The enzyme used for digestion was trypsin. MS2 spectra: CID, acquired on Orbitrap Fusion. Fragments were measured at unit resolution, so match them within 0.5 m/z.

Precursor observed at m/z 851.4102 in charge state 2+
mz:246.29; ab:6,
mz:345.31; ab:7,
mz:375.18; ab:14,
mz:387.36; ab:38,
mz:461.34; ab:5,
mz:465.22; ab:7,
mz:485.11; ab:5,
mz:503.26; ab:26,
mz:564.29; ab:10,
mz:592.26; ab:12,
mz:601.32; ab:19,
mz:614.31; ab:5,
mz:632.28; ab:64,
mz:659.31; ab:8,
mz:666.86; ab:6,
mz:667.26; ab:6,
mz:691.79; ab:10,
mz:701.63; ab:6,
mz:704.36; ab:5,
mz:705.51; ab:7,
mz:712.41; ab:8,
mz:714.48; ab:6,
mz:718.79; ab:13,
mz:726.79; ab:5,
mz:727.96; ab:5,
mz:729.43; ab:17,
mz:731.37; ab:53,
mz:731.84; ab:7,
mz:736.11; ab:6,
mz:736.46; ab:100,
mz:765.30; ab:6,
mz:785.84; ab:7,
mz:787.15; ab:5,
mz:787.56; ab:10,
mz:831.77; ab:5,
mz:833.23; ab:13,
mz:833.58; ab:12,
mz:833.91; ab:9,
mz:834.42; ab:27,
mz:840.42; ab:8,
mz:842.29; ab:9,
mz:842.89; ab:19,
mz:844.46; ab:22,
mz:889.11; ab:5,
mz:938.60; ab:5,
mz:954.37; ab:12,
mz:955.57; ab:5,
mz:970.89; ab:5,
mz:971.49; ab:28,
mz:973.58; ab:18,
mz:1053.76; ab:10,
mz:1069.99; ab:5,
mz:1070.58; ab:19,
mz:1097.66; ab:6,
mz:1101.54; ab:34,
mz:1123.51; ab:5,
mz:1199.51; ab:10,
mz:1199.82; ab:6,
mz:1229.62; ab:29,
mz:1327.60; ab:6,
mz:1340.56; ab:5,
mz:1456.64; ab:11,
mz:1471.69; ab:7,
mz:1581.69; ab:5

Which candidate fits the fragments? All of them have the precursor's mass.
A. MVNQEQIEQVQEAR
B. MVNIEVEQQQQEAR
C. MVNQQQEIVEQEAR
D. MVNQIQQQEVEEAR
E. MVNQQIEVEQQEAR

Select C (MVNQQQEIVEQEAR).

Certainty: 0.99
Fragment annotation: y2 246.29, b3 345.31, y3 375.18, y4 503.26, b5 601.32, y5-18 614.31, y5 632.28, b6-17 712.41, y6-17 714.48, b6 729.43, y6 731.37, y12^2 736.46, y13^2 785.84, b7-18 840.42, parent-18^2 842.29, y7 844.46, b8-17 954.37, b8 971.49, y8 973.58, b9 1070.58, y9 1101.54, b10 1199.51, y10 1229.62, b11 1327.60, y11-17 1340.56, b12 1456.64, y12 1471.69